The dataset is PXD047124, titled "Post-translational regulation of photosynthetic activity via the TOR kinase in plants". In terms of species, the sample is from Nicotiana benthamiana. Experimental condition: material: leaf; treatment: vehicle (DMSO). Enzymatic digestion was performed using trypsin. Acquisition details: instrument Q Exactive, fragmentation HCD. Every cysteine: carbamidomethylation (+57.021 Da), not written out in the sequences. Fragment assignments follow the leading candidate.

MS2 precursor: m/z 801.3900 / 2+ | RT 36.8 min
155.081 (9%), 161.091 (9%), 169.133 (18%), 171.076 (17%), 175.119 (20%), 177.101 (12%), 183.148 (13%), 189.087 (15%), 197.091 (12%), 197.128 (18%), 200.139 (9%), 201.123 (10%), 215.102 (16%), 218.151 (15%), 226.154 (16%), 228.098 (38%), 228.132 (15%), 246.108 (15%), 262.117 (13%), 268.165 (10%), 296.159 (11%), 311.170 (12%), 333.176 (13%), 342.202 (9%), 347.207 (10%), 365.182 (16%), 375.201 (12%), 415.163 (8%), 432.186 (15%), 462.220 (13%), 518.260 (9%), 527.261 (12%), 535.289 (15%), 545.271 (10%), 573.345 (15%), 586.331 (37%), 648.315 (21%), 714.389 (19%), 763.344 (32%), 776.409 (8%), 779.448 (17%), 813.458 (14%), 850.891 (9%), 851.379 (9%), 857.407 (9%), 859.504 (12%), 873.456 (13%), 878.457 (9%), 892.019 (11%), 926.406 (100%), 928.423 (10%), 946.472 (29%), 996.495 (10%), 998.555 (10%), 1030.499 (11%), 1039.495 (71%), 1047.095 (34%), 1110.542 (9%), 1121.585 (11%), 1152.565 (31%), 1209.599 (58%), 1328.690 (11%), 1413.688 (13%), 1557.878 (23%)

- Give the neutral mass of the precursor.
  The value is 1600.765 Da, the product of (m/z − 1.00728) and 2.

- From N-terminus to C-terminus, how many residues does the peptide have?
  15 residues in total.

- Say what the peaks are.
  218.151 y2 +AK, 333.176 y3 +N[+0.9840], 462.220 y4 +E, 648.315 y6 +SV, 763.344 y7 +D, 926.406 y8 +Y, 1039.495 y9 +I, 1152.565 y10 +L, 1209.599 y11 +G, 1413.688 y13 +GF, 189.087 b2 +ST, 246.108 b3 +G, 200.139 y2-H2O, 201.123 y2-NH3, 171.076 b2-H2O, 228.098 b3-H2O, 432.186 b5-H2O, 545.271 b6-H2O, 161.091 a2, 262.117 int(GFG), 375.201 int(GFGL)

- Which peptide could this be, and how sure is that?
  STGFGLIYDSVEN[+0.9840]AK [very high, 99%]